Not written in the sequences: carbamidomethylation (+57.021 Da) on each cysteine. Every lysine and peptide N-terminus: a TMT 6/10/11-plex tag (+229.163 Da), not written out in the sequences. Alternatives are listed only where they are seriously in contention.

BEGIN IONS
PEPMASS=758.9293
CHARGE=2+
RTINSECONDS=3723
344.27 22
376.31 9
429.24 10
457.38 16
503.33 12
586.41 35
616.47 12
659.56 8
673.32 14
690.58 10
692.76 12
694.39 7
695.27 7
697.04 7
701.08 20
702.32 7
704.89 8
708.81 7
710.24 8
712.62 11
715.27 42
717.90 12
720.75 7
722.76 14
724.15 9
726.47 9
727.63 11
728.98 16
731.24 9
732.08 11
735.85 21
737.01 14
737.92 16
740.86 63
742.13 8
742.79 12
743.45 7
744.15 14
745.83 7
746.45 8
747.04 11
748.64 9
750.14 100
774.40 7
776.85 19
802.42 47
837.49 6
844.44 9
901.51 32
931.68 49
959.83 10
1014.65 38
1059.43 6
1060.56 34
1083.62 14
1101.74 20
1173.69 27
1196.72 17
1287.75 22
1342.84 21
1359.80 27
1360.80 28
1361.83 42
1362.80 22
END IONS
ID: NLESEVLSLQR [99%]
Mods: only the fixed ones
Backbone bonds with an ion: 9 of 10
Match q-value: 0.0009
Protein match: Chromosome-associated kinesin KIF4 (Kif4, P33174)
Taxon: Mus musculus
Precursor neutral mass: 1515.844 Da
Order not fixed by the main ion series: L9-Q10
Fragment matches: 503.33 = y4; 616.47 = y5; 844.44 = y7; 931.68 = y8; 1060.56 = y9; 1173.69 = y10; 344.27 = b1; 457.38 = b2; 586.41 = b3; 673.32 = b4; 802.42 = b5; 901.51 = b6; 1014.65 = b7; 1101.74 = b8; 1342.84 = b10; 1083.62 = b8-H2O; 1196.72 = b9-H2O; 774.40 = a5; 750.14 = precursor-H2O²⁺

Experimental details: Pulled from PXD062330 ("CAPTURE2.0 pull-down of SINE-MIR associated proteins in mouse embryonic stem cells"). The sample originates from Mus musculus. Sample conditions: strain: embryonic stem cells; material: cells; extract: CAPTURE2.0 biotin pull-down (biotinylated dCas9 with MIR-targeting sgRNAs). Digestion enzyme: trypsin. MS2 spectra: CID, acquired on Orbitrap Eclipse. Fragment m/z values are accurate only to about 0.5.